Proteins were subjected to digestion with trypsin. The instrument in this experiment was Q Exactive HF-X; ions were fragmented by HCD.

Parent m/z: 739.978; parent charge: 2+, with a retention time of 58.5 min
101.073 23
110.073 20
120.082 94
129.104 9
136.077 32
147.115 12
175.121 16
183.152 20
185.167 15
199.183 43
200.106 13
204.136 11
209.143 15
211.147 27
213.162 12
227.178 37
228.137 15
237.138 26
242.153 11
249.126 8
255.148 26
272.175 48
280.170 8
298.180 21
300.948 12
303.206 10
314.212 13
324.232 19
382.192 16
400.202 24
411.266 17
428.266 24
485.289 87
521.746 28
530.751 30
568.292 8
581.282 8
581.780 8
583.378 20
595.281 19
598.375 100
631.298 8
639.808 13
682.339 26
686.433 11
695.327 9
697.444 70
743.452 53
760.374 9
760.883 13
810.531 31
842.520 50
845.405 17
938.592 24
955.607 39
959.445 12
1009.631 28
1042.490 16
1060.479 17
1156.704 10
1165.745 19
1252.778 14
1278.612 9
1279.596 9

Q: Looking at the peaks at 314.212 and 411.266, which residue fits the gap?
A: Taking the difference yields 97.054, in agreement with proline (P), residue mass 97.053.

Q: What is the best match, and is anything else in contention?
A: ILSPIIVGGGVGLVGK
Conf.: almost certain, 99%

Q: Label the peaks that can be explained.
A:
147.115  y1
204.136  y2
303.206  y3
686.433  y8
743.452  y9
842.520  y10
955.607  y11
1165.745  y13
583.378  y13²⁺
1252.778  y14
227.178  b2
314.212  b3
411.266  b4
129.104  y1-H2O
199.183  a2
280.170  LSP-H2O internal
298.180  LSP internal
324.232  PII internal

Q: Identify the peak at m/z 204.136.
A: The peak at m/z 204.136 is y2: the last 2 residues (GK), charge 1+.

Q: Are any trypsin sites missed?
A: No.

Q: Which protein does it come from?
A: PTS sugar transporter subunit IIC (KII88_01695, A0AB35FXM5, Leuconostoc gelidum), residues 193 to 208; it is shared, with other genes numbering 1.